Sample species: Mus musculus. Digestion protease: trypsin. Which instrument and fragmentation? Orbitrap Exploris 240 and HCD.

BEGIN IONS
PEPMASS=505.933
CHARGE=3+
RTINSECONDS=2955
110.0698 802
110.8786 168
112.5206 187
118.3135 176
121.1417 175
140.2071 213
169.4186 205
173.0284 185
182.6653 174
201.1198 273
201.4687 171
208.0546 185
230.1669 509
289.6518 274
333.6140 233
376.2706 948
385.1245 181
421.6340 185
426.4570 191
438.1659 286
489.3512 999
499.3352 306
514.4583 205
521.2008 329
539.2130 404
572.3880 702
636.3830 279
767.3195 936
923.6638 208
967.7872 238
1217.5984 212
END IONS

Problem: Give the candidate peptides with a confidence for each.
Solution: HGDGATLDIM(+15.99)LK(+229.16), very strong, 99%

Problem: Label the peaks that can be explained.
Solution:
mz,ion
376.2706,y1 +K(+229.16)
489.3512,y2 +L
636.3830,y3 +M(+15.99)
438.1659,b5
539.2130,b6 +T
767.3195,b8 +LD
572.3880,y3-CH4SO
521.2008,b6-H2O
110.0698,H immonium
230.1669,cleaved tag

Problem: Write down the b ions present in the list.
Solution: b5, b6 and b8.

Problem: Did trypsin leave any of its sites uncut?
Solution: The peptide contains none.

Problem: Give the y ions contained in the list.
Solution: y1, y2 and y3.